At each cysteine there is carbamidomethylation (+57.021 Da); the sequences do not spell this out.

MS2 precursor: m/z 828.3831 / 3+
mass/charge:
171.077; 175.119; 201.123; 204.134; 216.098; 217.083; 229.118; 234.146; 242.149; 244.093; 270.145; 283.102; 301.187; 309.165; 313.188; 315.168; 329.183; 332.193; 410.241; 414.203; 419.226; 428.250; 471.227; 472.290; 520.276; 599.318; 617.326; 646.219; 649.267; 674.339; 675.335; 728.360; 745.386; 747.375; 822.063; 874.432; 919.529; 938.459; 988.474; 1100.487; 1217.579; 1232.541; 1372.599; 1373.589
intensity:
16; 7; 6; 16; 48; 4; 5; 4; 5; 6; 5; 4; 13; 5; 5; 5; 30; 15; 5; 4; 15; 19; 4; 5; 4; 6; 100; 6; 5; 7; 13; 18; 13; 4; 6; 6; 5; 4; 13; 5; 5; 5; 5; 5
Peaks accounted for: [(617.33, "y7"), (216.10, "b3"), (329.18, "b4"), (428.25, "b5"), (728.36, "y8-NH3"), (204.13, "y2"), (419.23, "y5"), (332.19, "y4"), (301.19, "a4"), (745.39, "y8"), (988.47, "y10"), (599.32, "y7-H2O"), (244.09, "EN internal"), (874.43, "y9"), (1373.59, "y14-NH3"), (1100.49, "y11-NH3"), (242.15, "GAL internal"), (1372.60, "y14-H2O"), (410.24, "b5-H2O"), (315.17, "y4-NH3"), (1232.54, "y12"), (309.17, "y7^2"), (520.28, "y6"), (217.08, "TD internal")]
Suggested sequence: SGALVANFDFAGTDENEQPTSGAGK
ID confidence: secure, 99%
Mods: none
Formula: C105H159N29O41
Calculated monoisotopic mass: 2482.1248 Da
Mass error: +1.1 ppm
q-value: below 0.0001
Neutral mass: 2482.127 Da
Residues whose order the peaks leave open: S1-A3, A6-T13, D14-E15, G22-A23, G24-K25

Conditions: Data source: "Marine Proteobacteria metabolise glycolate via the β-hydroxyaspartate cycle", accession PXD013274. Biological source: Paracoccus denitrificans PD1222. Sample details: strain: PD1222; material: cells; time: mid-exponential phase; extract: SDS lysate, tryptic peptides (SP3). Peptides were produced with trypsin as the protease. Note that the instrument was Q Exactive.